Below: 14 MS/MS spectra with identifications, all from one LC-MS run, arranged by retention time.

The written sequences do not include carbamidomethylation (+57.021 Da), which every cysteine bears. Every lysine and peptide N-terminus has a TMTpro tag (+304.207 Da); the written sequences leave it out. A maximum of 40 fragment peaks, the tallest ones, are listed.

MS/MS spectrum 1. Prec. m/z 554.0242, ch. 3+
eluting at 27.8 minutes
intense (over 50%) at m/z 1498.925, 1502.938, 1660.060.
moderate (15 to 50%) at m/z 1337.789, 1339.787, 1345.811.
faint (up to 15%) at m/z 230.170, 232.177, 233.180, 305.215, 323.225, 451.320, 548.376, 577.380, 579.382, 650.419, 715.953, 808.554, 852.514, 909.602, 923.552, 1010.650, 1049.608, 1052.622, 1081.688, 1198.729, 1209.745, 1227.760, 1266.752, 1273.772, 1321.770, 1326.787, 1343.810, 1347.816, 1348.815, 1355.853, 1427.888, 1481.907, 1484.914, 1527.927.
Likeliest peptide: KATTAQK, 0.90
Calculated mass: 1659.0501 Da
Mass error: +0.4 ppm
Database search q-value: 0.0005
Annotated peaks:
- y1, 451.320
- y2, 579.382
- y3, 650.419
- y5, 852.514
- y6, 923.552
- b2, 808.554
- b3, 909.602
- b4, 1010.650
- b5, 1081.688
- b6, 1209.745
- precursor, 1660.060
- tag ion, 305.215

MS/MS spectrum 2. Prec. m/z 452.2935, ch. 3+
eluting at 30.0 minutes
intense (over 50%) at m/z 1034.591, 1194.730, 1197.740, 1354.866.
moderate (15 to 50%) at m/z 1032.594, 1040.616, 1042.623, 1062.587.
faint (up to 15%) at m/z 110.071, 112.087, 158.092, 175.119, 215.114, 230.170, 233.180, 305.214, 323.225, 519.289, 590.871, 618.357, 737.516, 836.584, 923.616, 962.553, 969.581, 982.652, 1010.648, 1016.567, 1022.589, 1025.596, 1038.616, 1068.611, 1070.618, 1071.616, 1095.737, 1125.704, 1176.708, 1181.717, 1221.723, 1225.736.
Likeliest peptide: KVSSIGR, 0.90
Calculated mass: 1353.8589 Da
Mass error: -0.2 ppm
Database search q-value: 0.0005
Taxon: Rattus norvegicus
Annotated peaks:
- y1, 175.119
- y5, 519.289
- y6, 618.357
- b1, 737.516
- b2, 836.584
- b3, 923.616
- b4, 1010.648
- y1-NH3, 158.092
- y2-NH3, 215.114
- a4, 982.652
- precursor, 1354.866
- Imm-R-NH3, 112.087
- tag ion, 305.214

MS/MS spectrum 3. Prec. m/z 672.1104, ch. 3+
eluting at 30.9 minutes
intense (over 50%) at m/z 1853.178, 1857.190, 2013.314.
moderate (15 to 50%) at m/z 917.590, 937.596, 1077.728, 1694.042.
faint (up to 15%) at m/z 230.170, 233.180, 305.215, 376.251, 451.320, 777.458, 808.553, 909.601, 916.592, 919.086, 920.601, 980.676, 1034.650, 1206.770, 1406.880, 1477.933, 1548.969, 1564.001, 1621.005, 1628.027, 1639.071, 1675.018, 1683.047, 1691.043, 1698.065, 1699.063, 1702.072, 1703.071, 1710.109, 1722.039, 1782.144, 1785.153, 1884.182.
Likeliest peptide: AKEPPKK, 0.99
Calculated mass: 2013.3093 Da
Mass error: +0.0 ppm
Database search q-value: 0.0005
Taxon: Rattus norvegicus
Annotated peaks:
- y1, 451.320
- y3, 980.676
- y4, 1077.728
- y5, 1206.770
- y6, 1639.071
- b1, 376.251
- b2, 808.553
- b3, 937.596
- b4, 1034.650
- b6, 1564.001
- a3, 909.601
- tag ion, 305.215

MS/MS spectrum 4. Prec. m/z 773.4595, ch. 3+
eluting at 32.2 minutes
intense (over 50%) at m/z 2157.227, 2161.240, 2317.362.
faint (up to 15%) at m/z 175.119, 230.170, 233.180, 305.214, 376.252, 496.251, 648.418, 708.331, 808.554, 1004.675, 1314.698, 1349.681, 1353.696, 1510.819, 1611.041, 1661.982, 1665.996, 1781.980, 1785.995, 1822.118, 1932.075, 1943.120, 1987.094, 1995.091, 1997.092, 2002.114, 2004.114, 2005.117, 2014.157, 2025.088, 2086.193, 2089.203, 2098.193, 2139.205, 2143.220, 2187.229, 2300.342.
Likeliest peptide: AKPVSSKPDSAYR, 0.90
Calculated mass: 2317.3576 Da
Mass error: -0.4 ppm
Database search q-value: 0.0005
Taxon: Rattus norvegicus
Annotated peaks:
- y1, 175.119
- y4, 496.251
- y6, 708.331
- y9, 1314.698
- y11, 1510.819
- y12, 1943.120
- b1, 376.252
- b2, 808.554
- b4, 1004.675
- b7, 1611.041
- tag ion, 305.214

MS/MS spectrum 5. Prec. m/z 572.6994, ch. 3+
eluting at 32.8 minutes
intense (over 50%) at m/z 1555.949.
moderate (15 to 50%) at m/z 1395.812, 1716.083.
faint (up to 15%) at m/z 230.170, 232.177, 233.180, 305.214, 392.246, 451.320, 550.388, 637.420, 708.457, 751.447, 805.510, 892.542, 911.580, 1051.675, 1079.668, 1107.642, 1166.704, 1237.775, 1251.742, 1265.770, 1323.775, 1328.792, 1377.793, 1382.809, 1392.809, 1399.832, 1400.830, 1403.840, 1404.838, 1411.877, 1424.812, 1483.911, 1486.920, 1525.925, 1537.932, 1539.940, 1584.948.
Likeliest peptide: SKSPASVK, 0.90
Calculated mass: 1715.0763 Da
Mass error: +0.0 ppm
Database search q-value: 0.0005
Taxon: Rattus norvegicus
Annotated peaks:
- y1, 451.320
- y2, 550.388
- y3, 637.420
- y4, 708.457
- y5, 805.510
- y6, 892.542
- b1, 392.246
- b3, 911.580
- b5, 1079.668
- b6, 1166.704
- b7, 1265.770
- a5, 1051.675
- a7, 1237.775
- precursor, 1716.083
- tag ion, 305.214

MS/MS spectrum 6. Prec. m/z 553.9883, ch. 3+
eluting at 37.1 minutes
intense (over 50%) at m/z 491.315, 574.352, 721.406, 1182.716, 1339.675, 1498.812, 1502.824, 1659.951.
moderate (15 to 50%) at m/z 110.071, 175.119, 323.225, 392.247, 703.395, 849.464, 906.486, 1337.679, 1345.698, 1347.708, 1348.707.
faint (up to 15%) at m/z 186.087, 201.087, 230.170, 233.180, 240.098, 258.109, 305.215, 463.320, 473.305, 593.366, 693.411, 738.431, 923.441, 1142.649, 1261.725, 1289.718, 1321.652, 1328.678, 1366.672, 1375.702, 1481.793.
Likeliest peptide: KGTCSFPVR, 0.90
Calculated mass: 1658.9423 Da
Mass error: +0.4 ppm
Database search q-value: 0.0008
Taxon: Rattus norvegicus
Annotated peaks:
- y1, 175.119
- y8, 923.441
- b5, 1142.649
- b6, 1289.718
- a6, 1261.725
- precursor, 1659.951
- tag ion, 305.215

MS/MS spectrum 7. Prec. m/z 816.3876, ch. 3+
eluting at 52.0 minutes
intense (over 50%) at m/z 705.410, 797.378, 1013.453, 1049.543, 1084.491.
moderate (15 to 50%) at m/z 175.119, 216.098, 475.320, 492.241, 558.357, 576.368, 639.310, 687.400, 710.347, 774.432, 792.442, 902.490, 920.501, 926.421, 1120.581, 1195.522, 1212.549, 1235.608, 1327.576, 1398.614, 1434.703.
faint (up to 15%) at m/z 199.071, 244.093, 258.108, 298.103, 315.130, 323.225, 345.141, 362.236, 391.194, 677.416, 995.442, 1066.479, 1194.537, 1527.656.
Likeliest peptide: GLTESQEADQASESAFTSER, 0.99
Calculated mass: 2446.1420 Da
Mass error: -0.4 ppm
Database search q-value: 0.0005
Annotated peaks:
- y1, 175.119
- y3, 391.194
- y4, 492.241
- y5, 639.310
- y6, 710.347
- y7, 797.378
- y8, 926.421
- y9, 1013.453
- y10, 1084.491
- y11, 1212.549
- y12, 1327.576
- y13, 1398.614
- y14, 1527.656
- b1, 362.236
- b2, 475.320
- b3, 576.368
- b4, 705.410
- b5, 792.442
- b6, 920.501
- b7, 1049.543
- b8, 1120.581
- b9, 1235.608
- b11, 1434.703
- y9-H2O, 995.442
- y10-H2O, 1066.479
- y11-H2O, 1194.537
- y11-NH3, 1195.522
- b3-H2O, 558.357
- b4-H2O, 687.400
- b5-H2O, 774.432
- b6-H2O, 902.490
- a4, 677.416
- int SQ, 216.098
- int DQ, 244.093
- int QE, 258.108
- int ADQ, 315.130
- int ESQ, 345.141

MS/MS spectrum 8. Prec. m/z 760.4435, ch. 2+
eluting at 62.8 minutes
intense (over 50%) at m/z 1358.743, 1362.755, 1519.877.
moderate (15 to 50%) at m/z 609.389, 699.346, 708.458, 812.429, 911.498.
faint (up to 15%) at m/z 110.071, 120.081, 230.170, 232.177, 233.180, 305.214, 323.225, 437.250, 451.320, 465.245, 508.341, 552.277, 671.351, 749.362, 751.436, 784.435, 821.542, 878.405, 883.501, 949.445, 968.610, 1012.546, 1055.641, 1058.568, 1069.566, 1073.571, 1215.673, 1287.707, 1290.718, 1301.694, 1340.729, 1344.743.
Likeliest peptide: CSFLVTGK, 0.99
Calculated mass: 1518.8725 Da
Mass error: -0.1 ppm
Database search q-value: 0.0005
Annotated peaks:
- y1, 451.320
- y2, 508.341
- y3, 609.389
- y4, 708.458
- y5, 821.542
- y6, 968.610
- y7, 1055.641
- b1, 465.245
- b2, 552.277
- b3, 699.346
- b4, 812.429
- b5, 911.498
- b6, 1012.546
- b7, 1069.566
- a1, 437.250
- a3, 671.351
- a4, 784.435
- a5, 883.501
- precursor-H2O^2+, 751.436
- precursor, 1519.877
- Imm-F, 120.081
- tag ion, 305.214

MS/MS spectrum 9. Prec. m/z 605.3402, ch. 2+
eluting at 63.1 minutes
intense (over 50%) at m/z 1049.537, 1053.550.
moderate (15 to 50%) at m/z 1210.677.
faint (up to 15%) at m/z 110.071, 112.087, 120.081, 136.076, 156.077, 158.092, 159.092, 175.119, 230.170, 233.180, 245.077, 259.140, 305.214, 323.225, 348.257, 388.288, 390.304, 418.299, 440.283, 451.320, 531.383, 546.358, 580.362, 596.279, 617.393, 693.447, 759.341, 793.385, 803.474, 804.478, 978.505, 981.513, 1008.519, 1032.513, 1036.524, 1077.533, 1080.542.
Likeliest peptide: LQAWMTR, 0.90
Calculated mass: 1208.6661 Da
Mass error: -0.2 ppm
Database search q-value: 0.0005
Annotated peaks:
- y1, 175.119
- b1, 418.299
- b2, 546.358
- b3, 617.393
- b4, 803.474
- y1-NH3, 158.092
- y2-NH3, 259.140
- a1, 390.304
- Imm-R-NH3, 112.087
- Imm-W, 159.092
- tag ion, 305.214

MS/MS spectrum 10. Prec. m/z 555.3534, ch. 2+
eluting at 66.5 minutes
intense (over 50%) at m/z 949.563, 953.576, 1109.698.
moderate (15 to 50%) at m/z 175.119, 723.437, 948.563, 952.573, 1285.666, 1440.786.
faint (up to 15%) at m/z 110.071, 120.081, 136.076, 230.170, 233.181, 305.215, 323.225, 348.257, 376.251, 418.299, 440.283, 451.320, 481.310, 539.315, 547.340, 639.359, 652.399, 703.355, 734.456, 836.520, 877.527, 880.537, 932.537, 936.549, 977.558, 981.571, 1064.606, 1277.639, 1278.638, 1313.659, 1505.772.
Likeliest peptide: AYLALVR, 0.90
Calculated mass: 1108.6929 Da
Mass error: -0.6 ppm
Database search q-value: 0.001
Annotated peaks:
- y1, 175.119
- y6, 734.456
- b1, 376.251
- b2, 539.315
- b3, 652.399
- b4, 723.437
- b5, 836.520
- a1, 348.257
- precursor, 1109.698
- Imm-Y, 136.076
- tag ion, 305.215

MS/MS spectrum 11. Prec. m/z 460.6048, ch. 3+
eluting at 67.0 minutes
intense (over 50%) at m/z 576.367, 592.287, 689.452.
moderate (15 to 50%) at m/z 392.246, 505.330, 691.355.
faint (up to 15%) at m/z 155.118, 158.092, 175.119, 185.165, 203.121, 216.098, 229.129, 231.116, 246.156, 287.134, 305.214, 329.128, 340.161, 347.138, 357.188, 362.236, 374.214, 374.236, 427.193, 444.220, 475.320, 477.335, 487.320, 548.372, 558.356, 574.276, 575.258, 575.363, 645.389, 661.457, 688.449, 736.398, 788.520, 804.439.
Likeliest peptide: SLALVMSQAR, 0.99
Calculated mass: 1378.7927 Da
Mass error: -0.1 ppm
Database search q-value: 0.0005
Taxon: Rattus norvegicus
Annotated peaks:
- y1, 175.119
- y2, 246.156
- y3, 374.214
- y5, 592.287
- y6, 691.355
- y7, 804.439
- b1, 392.246
- b2, 505.330
- b3, 576.367
- b4, 689.452
- b5, 788.520
- y1-NH3, 158.092
- y2-NH3, 229.129
- y3-NH3, 357.188
- y4-NH3, 444.220
- y5-H2O, 574.276
- y5-NH3, 575.258
- b2-H2O, 487.320
- b3-H2O, 558.356
- a2, 477.335
- a3, 548.372
- a4, 661.457
- int VM-CO, 203.121
- int SQ, 216.098
- int VM, 231.116
- int SQA, 287.134
- int MSQ-H2O, 329.128
- int MSQ, 347.138
- tag ion, 305.214

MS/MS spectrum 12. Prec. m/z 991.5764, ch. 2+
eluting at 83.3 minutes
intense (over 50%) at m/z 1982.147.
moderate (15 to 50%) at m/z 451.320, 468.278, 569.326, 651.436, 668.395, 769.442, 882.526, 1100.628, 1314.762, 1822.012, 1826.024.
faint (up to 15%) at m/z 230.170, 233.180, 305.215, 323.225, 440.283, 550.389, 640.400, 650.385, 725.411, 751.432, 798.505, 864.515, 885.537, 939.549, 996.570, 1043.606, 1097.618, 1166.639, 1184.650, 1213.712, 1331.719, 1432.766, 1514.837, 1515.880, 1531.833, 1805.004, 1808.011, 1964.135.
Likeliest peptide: YTVTLGGTSFTVK, 0.99
Calculated mass: 1981.1381 Da
Mass error: +0.1 ppm
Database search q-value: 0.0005
Taxon: Rattus norvegicus
Annotated peaks:
- y1, 451.320
- y2, 550.389
- y3, 651.436
- y4, 798.505
- y5, 885.537
- y7, 1043.606
- y8, 1100.628
- y9, 1213.712
- y10, 1314.762
- b1, 468.278
- b2, 569.326
- b3, 668.395
- b4, 769.442
- b5, 882.526
- b6, 939.549
- b7, 996.570
- b8, 1097.618
- b9, 1184.650
- b10, 1331.719
- b11, 1432.766
- b12, 1531.833
- b3-H2O, 650.385
- b4-H2O, 751.432
- b5-H2O, 864.515
- b9-H2O, 1166.639
- a1, 440.283
- a3, 640.400
- precursor, 1982.147
- tag ion, 305.215

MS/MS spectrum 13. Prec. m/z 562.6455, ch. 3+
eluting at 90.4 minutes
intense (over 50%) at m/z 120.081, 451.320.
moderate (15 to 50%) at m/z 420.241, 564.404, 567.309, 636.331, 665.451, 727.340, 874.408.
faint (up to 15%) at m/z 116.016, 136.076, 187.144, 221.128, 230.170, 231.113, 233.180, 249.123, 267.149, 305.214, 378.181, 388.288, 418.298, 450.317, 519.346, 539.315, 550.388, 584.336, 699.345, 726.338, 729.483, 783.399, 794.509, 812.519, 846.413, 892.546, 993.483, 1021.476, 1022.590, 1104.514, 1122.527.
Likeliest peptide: DFCFFTIK, 0.99
Calculated mass: 1684.9144 Da
Mass error: +0.2 ppm
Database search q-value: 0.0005
Taxon: Rattus norvegicus
Annotated peaks:
- y1, 451.320
- y2, 564.404
- y3, 665.451
- y4, 812.519
- b1, 420.241
- b2, 567.309
- b3, 727.340
- b4, 874.408
- b5, 1021.476
- b6, 1122.527
- y4-H2O, 794.509
- b6-H2O, 1104.514
- a2, 539.315
- a3, 699.345
- a4, 846.413
- a5, 993.483
- int FT-CO, 221.128
- int FT-H2O, 231.113
- int FT, 249.123
- Imm-F, 120.081
- tag ion, 305.214

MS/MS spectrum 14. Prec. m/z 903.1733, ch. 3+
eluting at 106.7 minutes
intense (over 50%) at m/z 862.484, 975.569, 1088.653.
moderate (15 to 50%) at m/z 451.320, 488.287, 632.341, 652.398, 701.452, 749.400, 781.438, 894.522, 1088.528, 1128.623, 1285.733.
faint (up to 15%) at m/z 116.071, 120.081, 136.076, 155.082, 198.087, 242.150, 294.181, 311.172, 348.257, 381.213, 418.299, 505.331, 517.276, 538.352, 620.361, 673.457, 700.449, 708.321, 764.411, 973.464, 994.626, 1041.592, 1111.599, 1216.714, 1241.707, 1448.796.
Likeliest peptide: ESVELLLQSYISFIENSK, 0.99
Calculated mass: 2706.4977 Da
Mass error: +0.1 ppm
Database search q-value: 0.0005
Annotated peaks:
- y1, 451.320
- y2, 538.352
- y3, 652.398
- y4, 781.438
- y5, 894.522
- y6, 1041.592
- y7, 1128.623
- y8, 1241.707
- b3, 620.361
- b4, 749.400
- b5, 862.484
- b6, 975.569
- b7, 1088.653
- b8, 1216.714
- y4-NH3, 764.411
- y7-NH3, 1111.599
- b9-H2O, 1285.733
- b10-H2O, 1448.796
- int LQ, 242.150
- Imm-F, 120.081
- Imm-Y, 136.076

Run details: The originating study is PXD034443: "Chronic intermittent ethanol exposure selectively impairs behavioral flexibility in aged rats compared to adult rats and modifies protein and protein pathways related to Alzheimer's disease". Species sampled: Rattus norvegicus. Sample conditions: material: hippocampus; time: aged (70 weeks old at start); tmt mix: ethanol gavage and water gavage rats; fraction: 5. The protein sample was treated with trypsin for digestion. Data acquired on Q Exactive HF.